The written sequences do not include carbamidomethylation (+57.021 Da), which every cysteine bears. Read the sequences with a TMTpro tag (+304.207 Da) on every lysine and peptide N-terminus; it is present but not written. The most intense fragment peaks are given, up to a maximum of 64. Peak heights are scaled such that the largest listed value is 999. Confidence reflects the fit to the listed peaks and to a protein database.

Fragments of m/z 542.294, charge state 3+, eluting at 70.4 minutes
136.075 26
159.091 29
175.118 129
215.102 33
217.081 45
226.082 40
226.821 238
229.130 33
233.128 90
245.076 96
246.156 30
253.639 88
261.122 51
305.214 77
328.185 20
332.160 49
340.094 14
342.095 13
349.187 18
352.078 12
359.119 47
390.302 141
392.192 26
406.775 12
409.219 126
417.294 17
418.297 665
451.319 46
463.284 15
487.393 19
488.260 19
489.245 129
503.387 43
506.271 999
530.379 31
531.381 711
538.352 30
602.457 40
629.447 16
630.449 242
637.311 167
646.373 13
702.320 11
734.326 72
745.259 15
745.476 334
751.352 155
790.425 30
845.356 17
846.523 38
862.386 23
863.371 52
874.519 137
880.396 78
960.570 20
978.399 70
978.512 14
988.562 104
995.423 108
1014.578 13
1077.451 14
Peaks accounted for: {"175.118": "y1 +R", "246.156": "y2 +A", "409.219": "y3 +Y", "506.271": "y4 +P", "253.639": "y4²⁺", "637.311": "y5 +M", "751.352": "y6 +N", "880.396": "y7 +E", "995.423": "y8 +D", "418.297": "b1 +I", "531.381": "b2 +L", "630.449": "b3 +V", "745.476": "b4 +D", "874.519": "b5 +E", "988.562": "b6 +N", "229.130": "y2-NH3", "392.192": "y3-NH3", "488.260": "y4-H2O", "489.245": "y4-NH3", "734.326": "y6-NH3", "862.386": "y7-H2O", "863.371": "y7-NH3", "978.399": "y8-NH3", "390.302": "a1", "503.387": "a2", "602.457": "a3", "846.523": "a5", "960.570": "a6", "215.102": "int VD", "217.081": "int DE-CO", "233.128": "int PY-CO", "245.076": "int DE", "261.122": "int PY", "328.185": "int LVD", "332.160": "int PYA", "359.119": "int DEN", "136.075": "imm Y", "305.214": "cleaved tag"}
Top hit: ILVDENMPYAR
Conf.: firm
Competing matches: -
Formula: C66[13C]7H118N16[15N]2O21S
Explained intensity: 89%
Bond coverage: 10 of 10
Neutral mass: 1623.860 Da
Residues the ladder does not order: none

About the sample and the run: Peptides were generated by digestion with trypsin. Acquisition instrument: Orbitrap Fusion Lumos.